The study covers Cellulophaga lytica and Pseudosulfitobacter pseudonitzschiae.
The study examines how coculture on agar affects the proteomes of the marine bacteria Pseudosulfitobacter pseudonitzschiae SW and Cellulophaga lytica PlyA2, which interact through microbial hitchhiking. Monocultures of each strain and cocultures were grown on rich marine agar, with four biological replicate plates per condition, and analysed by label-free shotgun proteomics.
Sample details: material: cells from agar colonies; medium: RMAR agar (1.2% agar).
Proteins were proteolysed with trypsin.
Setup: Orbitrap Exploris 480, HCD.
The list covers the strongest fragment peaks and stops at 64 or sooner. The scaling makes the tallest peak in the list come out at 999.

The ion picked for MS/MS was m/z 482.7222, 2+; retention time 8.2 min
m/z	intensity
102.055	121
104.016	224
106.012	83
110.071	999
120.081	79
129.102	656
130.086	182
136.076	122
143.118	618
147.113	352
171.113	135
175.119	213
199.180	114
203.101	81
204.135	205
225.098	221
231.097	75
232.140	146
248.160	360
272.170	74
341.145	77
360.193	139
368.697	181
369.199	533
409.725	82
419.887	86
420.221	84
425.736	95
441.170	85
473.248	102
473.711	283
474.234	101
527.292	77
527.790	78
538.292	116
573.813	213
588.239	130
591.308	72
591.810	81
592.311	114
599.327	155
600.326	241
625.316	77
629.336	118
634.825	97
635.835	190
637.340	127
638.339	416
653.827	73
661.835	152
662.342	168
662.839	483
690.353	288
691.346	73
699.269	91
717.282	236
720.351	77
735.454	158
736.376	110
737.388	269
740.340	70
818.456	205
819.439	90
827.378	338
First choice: HSDTFETK 99%
Modifications: none
Chemical formula: C41H61N11O16
Explained intensity: 35%
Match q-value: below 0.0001
Protein match: UDP-N-acetylglucosamine 2-epimerase (non-hydrolyzing) (Celly_1355, F0RHE1)
Organism: Cellulophaga lytica
Precursor neutral mass: 963.430 Da
Stretches of unproven order: none
Labelled peaks:
102.055	121	imm(E)
104.016	224	?
106.012	83	?
110.071	999	imm(H)
120.081	79	imm(F)
129.102	656	y1-H2O+
130.086	182	y1-NH3+
136.076	122	?
143.118	618	?
147.113	352	y1+
171.113	135	?
175.119	213	?
199.180	114	?
203.101	81	?
204.135	205	?
225.098	221	b2+
231.097	75	?
232.140	146	?
248.160	360	y2+
272.170	74	?
341.145	77	?
360.193	139	?
368.697	181	?
369.199	533	?
409.725	82	?
419.887	86	?
420.221	84	?
425.736	95	?
441.170	85	b4+
473.248	102	?
473.711	283	prec-H2O++
474.234	101	?
527.292	77	?
527.790	78	?
538.292	116	?
573.813	213	?
588.239	130	b5+
591.308	72	?
591.810	81	?
592.311	114	?
599.327	155	?
600.326	241	?
625.316	77	y5+
629.336	118	?
634.825	97	?
635.835	190	?
637.340	127	?
638.339	416	?
653.827	73	?
661.835	152	?
662.342	168	?
662.839	483	?
690.353	288	?
691.346	73	?
699.269	91	b6-H2O+
717.282	236	b6+
720.351	77	?
735.454	158	?
736.376	110	?
737.388	269	?
740.340	70	y6+
818.456	205	?
819.439	90	?
827.378	338	y7+